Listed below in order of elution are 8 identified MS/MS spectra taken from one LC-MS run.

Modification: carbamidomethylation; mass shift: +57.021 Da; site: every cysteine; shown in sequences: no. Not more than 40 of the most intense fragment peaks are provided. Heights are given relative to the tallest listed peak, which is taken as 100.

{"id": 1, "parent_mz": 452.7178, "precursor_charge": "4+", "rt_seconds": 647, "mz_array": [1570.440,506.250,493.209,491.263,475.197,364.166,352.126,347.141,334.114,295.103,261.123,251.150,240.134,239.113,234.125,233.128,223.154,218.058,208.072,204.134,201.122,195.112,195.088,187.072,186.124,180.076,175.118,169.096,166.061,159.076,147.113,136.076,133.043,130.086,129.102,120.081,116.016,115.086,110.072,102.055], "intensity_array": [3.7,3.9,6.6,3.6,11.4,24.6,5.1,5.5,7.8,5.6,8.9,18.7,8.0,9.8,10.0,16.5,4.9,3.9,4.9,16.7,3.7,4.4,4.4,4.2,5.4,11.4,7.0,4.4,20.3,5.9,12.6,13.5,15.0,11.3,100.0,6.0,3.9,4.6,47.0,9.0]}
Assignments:
| m/z | ion |
|---|---|
| 102.055 | E immonium |
| 110.072 | H immonium |
| 129.102 | y(1)-H2O |
| 130.086 | y(1)-NH3 |
| 133.043 | C(cam) immonium |
| 136.076 | Y immonium |
| 147.113 | y(1) |
| 186.124 | y(2)-H2O |
| 204.134 | y(2) |
| 223.154 | a(2) |
| 251.150 | b(2) |
| 347.141 | y(3)-NH3 |
| 364.166 | y(3) |
| 475.197 | y(4)-H2O |
| 493.209 | y(4) |
Best match: IHTGKKPYECTECGK
Reliability: 0.90
Molecular formula: C76H122N22O25S2
Calculated monoisotopic mass: 1806.8393 Da
Error: +1.5 ppm
Share of listed intensity explained: 64%

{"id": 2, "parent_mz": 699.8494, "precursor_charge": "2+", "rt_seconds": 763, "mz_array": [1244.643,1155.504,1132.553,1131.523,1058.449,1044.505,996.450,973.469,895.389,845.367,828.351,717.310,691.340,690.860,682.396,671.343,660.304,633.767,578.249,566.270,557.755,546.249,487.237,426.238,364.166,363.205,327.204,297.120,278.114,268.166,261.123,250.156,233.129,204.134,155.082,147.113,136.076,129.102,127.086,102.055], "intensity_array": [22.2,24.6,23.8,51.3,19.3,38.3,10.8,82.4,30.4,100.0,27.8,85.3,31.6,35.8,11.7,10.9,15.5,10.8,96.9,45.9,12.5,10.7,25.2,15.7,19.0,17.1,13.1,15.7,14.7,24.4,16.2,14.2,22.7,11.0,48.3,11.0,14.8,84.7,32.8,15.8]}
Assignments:
| m/z | ion |
|---|---|
| 127.086 | a(2) |
| 155.082 | b(2) |
| 250.156 | b(3)-H2O |
| 268.166 | b(3) |
| 426.238 | b(5) |
| 487.237 | y(9)^2 |
| 546.249 | y(5) |
| 557.755 | y(11)-NH3^2 |
| 566.270 | y(11)^2 |
| 671.343 | y(13)^2 |
| 682.396 | b(7) |
| 691.340 | prec-NH3^2 |
| 717.310 | y(7) |
| 828.351 | y(8)-NH3 |
| 845.367 | y(8) |
| 973.469 | y(9) |
| 1044.505 | y(10) |
| 1131.523 | y(11) |
Best match: GPLSAKQGNGCGPR
Reliability: 0.99
Molecular formula: C56H95N21O19S
Calculated monoisotopic mass: 1397.6834 Da
Error: +0.6 ppm
Share of listed intensity explained: 55%

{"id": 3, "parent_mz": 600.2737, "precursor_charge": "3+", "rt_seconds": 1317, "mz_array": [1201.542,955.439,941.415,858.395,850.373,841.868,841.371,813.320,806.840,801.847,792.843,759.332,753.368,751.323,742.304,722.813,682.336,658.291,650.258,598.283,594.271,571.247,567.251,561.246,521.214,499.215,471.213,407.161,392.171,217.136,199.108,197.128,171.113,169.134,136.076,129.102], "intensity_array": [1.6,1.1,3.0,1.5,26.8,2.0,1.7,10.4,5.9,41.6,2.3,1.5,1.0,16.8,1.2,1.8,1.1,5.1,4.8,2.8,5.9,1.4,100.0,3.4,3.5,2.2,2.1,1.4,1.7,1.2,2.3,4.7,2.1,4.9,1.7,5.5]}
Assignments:
| m/z | ion |
|---|---|
| 136.076 | Y immonium |
| 169.134 | a(2) |
| 171.113 | int PT-CO |
| 197.128 | b(2) |
| 199.108 | int PT |
| 392.171 | y(3) |
| 407.161 | y(6)^2 |
| 471.213 | y(7)^2 |
| 499.215 | int PTGEN |
| 521.214 | y(4) |
| 567.251 | y(14)^3 |
| 594.271 | prec-H2O^3 |
| 598.283 | b(6) |
| 650.258 | y(5) |
| 658.291 | y(10)^2 |
| 722.813 | y(11)^2 |
| 751.323 | y(12)^2 |
| 792.843 | y(13)-H2O^2 |
| 801.847 | y(13)^2 |
| 813.320 | y(6) |
| 841.371 | b(8)-NH3 |
| 841.868 | y(14)-NH3^2 |
| 850.373 | y(14)^2 |
| 858.395 | b(8) |
| 941.415 | y(7) |
| 1201.542 | y(9) |
Best match: VPTGENPYKYEECGR
Reliability: 0.99
Molecular formula: C77H115N21O27S
Calculated monoisotopic mass: 1797.7992 Da
Error: +0.0 ppm
Share of listed intensity explained: 92%

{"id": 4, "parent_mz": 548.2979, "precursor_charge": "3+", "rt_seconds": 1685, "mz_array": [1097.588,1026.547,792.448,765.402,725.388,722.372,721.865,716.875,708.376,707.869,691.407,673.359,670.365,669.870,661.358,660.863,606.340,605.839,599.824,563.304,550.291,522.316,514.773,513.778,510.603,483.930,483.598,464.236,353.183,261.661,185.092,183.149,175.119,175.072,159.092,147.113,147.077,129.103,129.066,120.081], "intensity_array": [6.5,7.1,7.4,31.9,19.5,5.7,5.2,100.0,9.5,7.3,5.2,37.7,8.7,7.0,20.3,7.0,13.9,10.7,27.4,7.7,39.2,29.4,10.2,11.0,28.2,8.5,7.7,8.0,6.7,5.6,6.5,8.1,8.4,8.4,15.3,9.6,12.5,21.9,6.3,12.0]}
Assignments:
| m/z | ion |
|---|---|
| 120.081 | F immonium |
| 175.119 | y(1) |
| 183.149 | a(2) |
| 185.092 | int PS |
| 510.603 | y(14)^3 |
| 514.773 | y(9)^2 |
| 550.291 | y(10)^2 |
| 599.824 | y(11)^2 |
| 673.359 | y(12)^2 |
| 707.869 | y(13)-H2O^2 |
| 708.376 | y(13)-H2O^2+i |
| 716.875 | y(13)^2 |
| 765.402 | y(14)^2 |
Best match: LPSFVAQANRAQGQR
Reliability: 0.99
Molecular formula: C70H115N25O21
Calculated monoisotopic mass: 1641.8699 Da
Error: +1.2 ppm
Share of listed intensity explained: 54%
Probable co-eluting peptide: SSQQLASFTKVTSEK/3 at m/z 547.62, with y(1) 147.113, b(2) 175.072, y(4) 464.236, y(5) 563.304, y(7) 792.448, y(9) 1026.547, y(10) 1097.588

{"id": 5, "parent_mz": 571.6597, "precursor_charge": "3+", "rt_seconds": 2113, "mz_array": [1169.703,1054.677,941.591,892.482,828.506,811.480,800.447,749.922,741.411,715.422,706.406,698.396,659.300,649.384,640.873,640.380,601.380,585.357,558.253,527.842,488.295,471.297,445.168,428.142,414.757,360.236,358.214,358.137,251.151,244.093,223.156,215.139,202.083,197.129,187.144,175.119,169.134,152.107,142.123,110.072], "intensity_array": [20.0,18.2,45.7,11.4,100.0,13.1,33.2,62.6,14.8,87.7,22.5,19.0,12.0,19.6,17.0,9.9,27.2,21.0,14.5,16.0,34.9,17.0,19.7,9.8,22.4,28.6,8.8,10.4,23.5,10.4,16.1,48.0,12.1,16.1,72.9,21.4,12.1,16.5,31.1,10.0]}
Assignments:
| m/z | ion |
|---|---|
| 175.119 | y(1) |
| 187.144 | a(2) |
| 197.129 | b(2)-H2O |
| 202.083 | int SN |
| 215.139 | b(2) |
| 244.093 | int QD |
| 358.137 | int NQD |
| 358.214 | y(6)^2 |
| 360.236 | y(3) |
| 414.757 | y(7)^2 |
| 445.168 | int SNQD |
| 471.297 | y(8)^2 |
| 488.295 | y(4) |
| 527.842 | y(9)^2 |
| 585.357 | y(10)^2 |
| 601.380 | y(5) |
| 640.380 | y(11)-H2O^2 |
| 640.873 | y(11)-NH3^2 |
| 649.384 | y(11)^2 |
| 659.300 | b(6) |
| 698.396 | y(6)-NH3 |
| 706.406 | y(12)^2 |
| 715.422 | y(6) |
| 741.411 | y(13)-NH3^2 |
| 749.922 | y(13)^2 |
| 800.447 | y(14)^2 |
| 811.480 | y(7)-NH3 |
| 828.506 | y(7) |
| 941.591 | y(8) |
| 1054.677 | y(9) |
| 1169.703 | y(10) |
Best match: LTSNQDLIINLQGKR
Reliability: 0.99
Molecular formula: C73H129N23O24
Calculated monoisotopic mass: 1711.9581 Da
Error: -0.5 ppm
Share of listed intensity explained: 86%

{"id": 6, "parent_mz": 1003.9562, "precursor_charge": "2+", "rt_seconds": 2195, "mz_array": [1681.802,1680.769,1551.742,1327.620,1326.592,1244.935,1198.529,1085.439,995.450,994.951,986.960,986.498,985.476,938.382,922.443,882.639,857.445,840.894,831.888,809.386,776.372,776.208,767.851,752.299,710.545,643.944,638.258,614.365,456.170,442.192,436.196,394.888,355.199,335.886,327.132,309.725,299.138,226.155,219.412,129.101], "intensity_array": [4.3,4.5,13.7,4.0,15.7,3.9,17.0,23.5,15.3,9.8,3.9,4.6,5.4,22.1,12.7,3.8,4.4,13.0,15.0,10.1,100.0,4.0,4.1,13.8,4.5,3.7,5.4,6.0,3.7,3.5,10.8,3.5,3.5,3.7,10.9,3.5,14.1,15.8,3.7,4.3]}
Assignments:
| m/z | ion |
|---|---|
| 226.155 | int PK |
| 299.138 | a(2) |
| 327.132 | b(2) |
| 355.199 | int EPK |
| 436.196 | y(3) |
| 456.170 | b(3) |
| 614.365 | int PKQLF |
| 638.258 | y(5) |
| 752.299 | y(6) |
| 767.851 | y(12)-NH3^2 |
| 776.372 | y(12)^2 |
| 809.386 | b(6) |
| 831.888 | y(13)-H2O^2 |
| 840.894 | y(13)^2 |
| 922.443 | y(14)^2 |
| 938.382 | y(7) |
| 994.951 | prec-H2O^2 |
| 995.450 | prec-NH3^2 |
| 1085.439 | y(8) |
| 1198.529 | y(9) |
| 1326.592 | y(10) |
| 1551.742 | y(12) |
| 1680.769 | y(13) |
Best match: YYEPKQLFWNSDCTR
Reliability: 0.99
Molecular formula: C91H127N23O27S
Calculated monoisotopic mass: 2005.8992 Da
Error: -0.7 ppm
Share of listed intensity explained: 84%

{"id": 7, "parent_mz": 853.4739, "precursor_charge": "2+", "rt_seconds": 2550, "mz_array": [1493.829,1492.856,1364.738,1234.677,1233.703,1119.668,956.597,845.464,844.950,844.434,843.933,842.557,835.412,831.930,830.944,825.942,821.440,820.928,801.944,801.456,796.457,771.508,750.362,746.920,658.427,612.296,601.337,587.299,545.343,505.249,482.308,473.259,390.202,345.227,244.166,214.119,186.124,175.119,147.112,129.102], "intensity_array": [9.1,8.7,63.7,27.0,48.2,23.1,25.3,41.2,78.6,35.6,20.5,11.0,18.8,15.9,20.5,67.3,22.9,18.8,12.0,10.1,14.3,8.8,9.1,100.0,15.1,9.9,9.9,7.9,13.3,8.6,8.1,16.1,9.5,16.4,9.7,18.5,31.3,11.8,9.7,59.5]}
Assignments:
| m/z | ion |
|---|---|
| 175.119 | y(1) |
| 186.124 | a(2) |
| 214.119 | b(2) |
| 345.227 | y(3) |
| 473.259 | b(4) |
| 545.343 | y(5) |
| 587.299 | b(5) |
| 658.427 | y(6) |
| 746.920 | y(13)^2 |
| 750.362 | b(6) |
| 771.508 | y(7) |
| 796.457 | y(14)^2 |
| 842.557 | y(8) |
| 844.950 | prec-NH3^2 |
| 956.597 | y(9) |
| 1119.668 | y(10) |
| 1233.703 | y(11) |
| 1364.738 | y(12) |
| 1492.856 | y(13) |
Best match: NVKMNYNALITVGLR
Reliability: 0.99
Molecular formula: C75H128N22O21S
Calculated monoisotopic mass: 1704.9345 Da
Error: -0.7 ppm
Share of listed intensity explained: 54%

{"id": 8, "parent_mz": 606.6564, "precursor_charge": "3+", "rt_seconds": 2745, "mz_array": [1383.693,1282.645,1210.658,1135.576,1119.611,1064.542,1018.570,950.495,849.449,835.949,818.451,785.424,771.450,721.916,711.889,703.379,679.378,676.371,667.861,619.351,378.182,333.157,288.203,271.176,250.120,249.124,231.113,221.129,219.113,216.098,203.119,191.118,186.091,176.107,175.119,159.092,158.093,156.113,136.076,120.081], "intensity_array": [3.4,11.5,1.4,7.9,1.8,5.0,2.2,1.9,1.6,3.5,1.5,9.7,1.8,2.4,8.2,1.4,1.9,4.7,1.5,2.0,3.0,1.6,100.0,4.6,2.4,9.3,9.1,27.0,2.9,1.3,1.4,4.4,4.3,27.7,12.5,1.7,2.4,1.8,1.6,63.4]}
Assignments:
| m/z | ion |
|---|---|
| 120.081 | F immonium |
| 136.076 | Y immonium |
| 158.093 | y(1)-NH3 |
| 175.119 | y(1) |
| 191.118 | int FA-CO |
| 216.098 | int NT |
| 219.113 | int FA |
| 221.129 | a(2) |
| 231.113 | b(2)-H2O |
| 249.124 | b(2) |
| 271.176 | y(2)-NH3 |
| 288.203 | y(2) |
| 333.157 | int FAN |
| 378.182 | b(3)-H2O |
| 619.351 | y(10)^2 |
| 667.861 | y(11)-NH3^2 |
| 676.371 | y(11)^2 |
| 679.378 | y(5) |
| 703.379 | y(12)-NH3^2 |
| 711.889 | y(12)^2 |
| 785.424 | y(13)^2 |
| 818.451 | y(6)-NH3 |
| 835.949 | y(14)^2 |
| 1018.570 | y(8)-NH3 |
| 1119.611 | y(9)-NH3 |
Best match: FTFANTTSLRYLDLR
Reliability: 0.99
Molecular formula: C83H128N22O24
Calculated monoisotopic mass: 1816.9472 Da
Error: +0.1 ppm
Share of listed intensity explained: 79%

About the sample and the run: MS/MS fragmentation: HCD. Sample: chemically synthesised peptides.